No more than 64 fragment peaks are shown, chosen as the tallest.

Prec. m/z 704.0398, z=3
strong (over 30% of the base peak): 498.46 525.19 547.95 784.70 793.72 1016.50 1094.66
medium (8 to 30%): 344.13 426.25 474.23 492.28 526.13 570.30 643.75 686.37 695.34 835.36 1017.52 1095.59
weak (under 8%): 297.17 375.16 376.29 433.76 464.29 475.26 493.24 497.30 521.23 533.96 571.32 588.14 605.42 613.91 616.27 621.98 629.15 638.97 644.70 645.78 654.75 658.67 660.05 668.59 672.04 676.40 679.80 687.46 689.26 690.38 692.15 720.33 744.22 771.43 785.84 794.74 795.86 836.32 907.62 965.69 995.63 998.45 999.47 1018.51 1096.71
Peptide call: [TMT6plex]-GAIVPAQEVPPPTVPMDY
Confidence: 90%
PTMs: a TMT 6/10/11-plex tag on the N-terminus; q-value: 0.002; Organism: Rattus norvegicus; Measured neutral mass: 2109.098 Da; Termini: one end was not made by the enzyme; Stretches of unproven order: G1-V4, P5-E8, P10-V14, P15-M16, D17-Y18
Annotated peaks:
  297.17 y2
  525.19 y4
  1016.50 y9
  570.30 b4
  995.63 b8
  498.46 b8(2+)
  1094.66 b9
  547.95 b9(2+)
  793.72 b14(2+)
  907.62 b16(2+)
  998.45 y9-H2O
  784.70 b14-H2O(2+)
  526.13 y4 13C
  571.32 b4 13C
  999.47 y9-H2O 13C
  1017.52 y9 13C
  1095.59 b9 13C

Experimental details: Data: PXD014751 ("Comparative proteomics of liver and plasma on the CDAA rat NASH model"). Taxon: Rattus norvegicus. Rats were fed a choline-deficient L-amino acid-defined (CDAA) diet with cholesterol to induce NASH or a choline-supplemented (CSAA) control diet, and liver and plasma were profiled by TMT proteomics at 12 weeks to find fibrosis-predictive plasma biomarkers. Healthy and diseased animals were distributed equally across TMT plexes, and the results were integrated with liver RNA-Seq and histology. Sample conditions: strain: Han Wistar (RjHan:WI); time: 12 weeks on diet; diet: CDAA and CSAA animals mixed in one TMT plex. The digest was prepared with trypsin. Fragmentation: CID; instrument: Orbitrap Fusion Lumos. Low-resolution MS/MS; allow 0.5 m/z on fragment masses.